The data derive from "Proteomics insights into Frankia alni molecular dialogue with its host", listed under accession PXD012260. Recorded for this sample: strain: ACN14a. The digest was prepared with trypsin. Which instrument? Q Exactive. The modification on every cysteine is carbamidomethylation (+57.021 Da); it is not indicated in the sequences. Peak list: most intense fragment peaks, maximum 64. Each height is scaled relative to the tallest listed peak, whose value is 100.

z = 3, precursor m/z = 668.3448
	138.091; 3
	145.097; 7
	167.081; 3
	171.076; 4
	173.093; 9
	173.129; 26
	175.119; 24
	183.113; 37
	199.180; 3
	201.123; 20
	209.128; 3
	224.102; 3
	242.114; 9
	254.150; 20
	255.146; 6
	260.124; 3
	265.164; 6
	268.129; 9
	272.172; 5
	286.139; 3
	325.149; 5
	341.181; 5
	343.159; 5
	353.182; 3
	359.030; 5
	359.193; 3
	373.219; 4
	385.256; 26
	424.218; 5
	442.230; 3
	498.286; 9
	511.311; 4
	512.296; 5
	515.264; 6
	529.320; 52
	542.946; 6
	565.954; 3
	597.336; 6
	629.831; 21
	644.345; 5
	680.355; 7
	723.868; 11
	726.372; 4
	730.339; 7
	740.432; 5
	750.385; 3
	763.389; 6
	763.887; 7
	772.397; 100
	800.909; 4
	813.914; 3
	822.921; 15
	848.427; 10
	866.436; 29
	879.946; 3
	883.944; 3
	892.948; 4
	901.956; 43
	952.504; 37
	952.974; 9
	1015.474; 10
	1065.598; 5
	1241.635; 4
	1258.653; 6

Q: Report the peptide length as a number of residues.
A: It has 19 residues.

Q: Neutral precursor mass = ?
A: First m/z − 1.00728, then × 3: 2002.013 Da.

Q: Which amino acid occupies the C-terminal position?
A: That is arginine (R).

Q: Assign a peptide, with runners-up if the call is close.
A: VTASTPSTPVAAFEDPTRR
Estimated confidence: 99%

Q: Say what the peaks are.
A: 175.119 [y1 +R], 529.320 [y4 +PTR], 265.164 [y4^2+], 644.345 [y5 +D], 1258.653 [y11], 629.831 [y11^2+], 680.355 [y12^2+ +T], 723.868 [y13^2+ +S], 772.397 [y14^2+ +P], 822.921 [y15^2+ +T], 866.436 [y16^2+ +S], 901.956 [y17^2+ +A], 201.123 [b2 +VT], 359.193 [b4 +AS], 511.311 [y4-H2O], 512.296 [y4-NH3], 1241.635 [y11-NH3], 763.389 [y14-H2O^2+], 763.887 [y14-NH3^2+], 813.914 [y15-H2O^2+], 892.948 [y17-H2O^2+], 183.113 [b2-H2O], 254.150 [b3-H2O], 341.181 [b4-H2O], 442.230 [b5-H2O], 173.129 [a2], 145.097 [TA-CO internal], 173.093 [TA internal], 242.114 [TAS-H2O internal], 260.124 [TAS internal], 268.129 [STP-H2O internal], 286.139 [STP internal]